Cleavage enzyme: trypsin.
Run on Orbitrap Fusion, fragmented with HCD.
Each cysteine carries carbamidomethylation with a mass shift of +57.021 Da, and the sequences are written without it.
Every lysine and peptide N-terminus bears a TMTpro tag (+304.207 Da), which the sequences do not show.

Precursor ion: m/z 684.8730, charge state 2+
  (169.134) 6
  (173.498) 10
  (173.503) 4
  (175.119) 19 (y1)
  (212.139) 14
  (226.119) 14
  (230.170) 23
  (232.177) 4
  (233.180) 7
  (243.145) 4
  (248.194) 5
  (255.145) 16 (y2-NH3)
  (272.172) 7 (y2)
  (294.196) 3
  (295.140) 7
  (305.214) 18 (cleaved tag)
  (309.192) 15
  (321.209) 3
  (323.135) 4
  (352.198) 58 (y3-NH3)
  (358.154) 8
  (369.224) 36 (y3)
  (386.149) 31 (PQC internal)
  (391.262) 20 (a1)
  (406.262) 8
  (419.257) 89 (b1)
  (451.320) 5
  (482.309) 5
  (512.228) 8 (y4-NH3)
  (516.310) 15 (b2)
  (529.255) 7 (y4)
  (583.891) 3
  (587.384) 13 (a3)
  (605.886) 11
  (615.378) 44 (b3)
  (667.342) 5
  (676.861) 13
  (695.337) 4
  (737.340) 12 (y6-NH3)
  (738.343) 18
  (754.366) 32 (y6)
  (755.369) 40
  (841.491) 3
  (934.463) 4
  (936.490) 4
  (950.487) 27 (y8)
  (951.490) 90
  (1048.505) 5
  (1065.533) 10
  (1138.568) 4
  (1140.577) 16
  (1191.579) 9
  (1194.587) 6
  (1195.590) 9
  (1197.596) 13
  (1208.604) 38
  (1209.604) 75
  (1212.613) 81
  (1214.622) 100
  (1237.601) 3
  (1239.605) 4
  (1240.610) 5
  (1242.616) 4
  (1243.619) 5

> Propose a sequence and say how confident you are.
NPVPQCPPR (confidence 0.99)